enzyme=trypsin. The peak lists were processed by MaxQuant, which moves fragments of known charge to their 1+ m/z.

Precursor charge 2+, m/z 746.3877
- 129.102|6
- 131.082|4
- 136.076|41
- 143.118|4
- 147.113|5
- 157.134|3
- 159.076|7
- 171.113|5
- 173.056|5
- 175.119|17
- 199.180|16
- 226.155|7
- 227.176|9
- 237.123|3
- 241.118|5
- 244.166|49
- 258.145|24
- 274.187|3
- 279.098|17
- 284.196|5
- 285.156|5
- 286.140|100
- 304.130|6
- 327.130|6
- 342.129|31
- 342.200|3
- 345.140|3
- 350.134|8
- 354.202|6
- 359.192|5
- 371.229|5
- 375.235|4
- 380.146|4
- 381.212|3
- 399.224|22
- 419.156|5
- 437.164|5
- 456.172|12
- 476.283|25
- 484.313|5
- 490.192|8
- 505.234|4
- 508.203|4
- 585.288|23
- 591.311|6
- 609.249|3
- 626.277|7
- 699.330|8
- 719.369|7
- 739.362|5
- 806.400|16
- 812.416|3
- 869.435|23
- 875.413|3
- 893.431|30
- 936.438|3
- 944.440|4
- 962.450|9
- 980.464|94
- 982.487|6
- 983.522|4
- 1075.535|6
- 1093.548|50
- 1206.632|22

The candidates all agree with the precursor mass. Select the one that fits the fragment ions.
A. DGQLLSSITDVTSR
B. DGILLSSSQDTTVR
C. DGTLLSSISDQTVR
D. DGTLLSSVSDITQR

Select B (DGILLSSSQDTTVR).

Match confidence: 0.99
Fragment annotation:
- 175.119: y1
- 274.187: y2
- 375.235: y3
- 476.283: y4
- 591.311: y5
- 719.369: y6
- 806.400: y7
- 893.431: y8
- 980.464: y9
- 1093.548: y10
- 1206.632: y11
- 173.056: b2
- 286.140: b3
- 399.224: b4
- 962.450: y9-H2O
- 1075.535: y10-H2O
- 381.212: b4-H2O
- 258.145: a3
- 371.229: a4
- 143.118: GI-CO internal
- 171.113: GI internal
- 199.180: IL-CO internal
- 227.176: IL internal
- 284.196: GIL internal
- 327.130: QDT-H2O internal
- 345.140: QDT internal